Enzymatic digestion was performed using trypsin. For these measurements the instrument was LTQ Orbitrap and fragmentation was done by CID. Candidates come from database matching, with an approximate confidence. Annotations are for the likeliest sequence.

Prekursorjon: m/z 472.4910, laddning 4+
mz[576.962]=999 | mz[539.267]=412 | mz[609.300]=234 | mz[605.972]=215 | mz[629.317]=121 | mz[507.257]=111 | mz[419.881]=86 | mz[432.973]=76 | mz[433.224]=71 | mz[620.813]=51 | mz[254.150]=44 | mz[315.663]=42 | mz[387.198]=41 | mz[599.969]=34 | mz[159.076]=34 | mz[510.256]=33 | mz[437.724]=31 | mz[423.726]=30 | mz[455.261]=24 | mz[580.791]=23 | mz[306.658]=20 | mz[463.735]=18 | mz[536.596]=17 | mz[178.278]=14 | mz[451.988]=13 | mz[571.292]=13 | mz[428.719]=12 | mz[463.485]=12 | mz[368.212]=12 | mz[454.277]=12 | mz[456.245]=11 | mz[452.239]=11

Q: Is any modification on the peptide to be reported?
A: Yes, the peptide carries oxidation on M11.

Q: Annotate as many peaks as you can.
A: y6^2+ 368.212, y8^2+ +YD 507.257, y9^2+ +F 580.791, y10^2+ +P 629.317, y10^3+ 419.881, y12^3+ +RD 510.256, y13^3+ +S 539.267, y14^3+ +I 576.962, y14^4+ 432.973, y15^3+ +S 605.972, b2 +AS 159.076, b6^2+ 315.663, b8^2+ +PF 437.724, b3-H2O 254.150, b6-H2O^2+ 306.658, b8-H2O^2+ 428.719, y14^4+ isotope 433.224

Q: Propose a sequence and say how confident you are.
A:
1. ASISRDPFYDM[Oxidation]LATRK	99%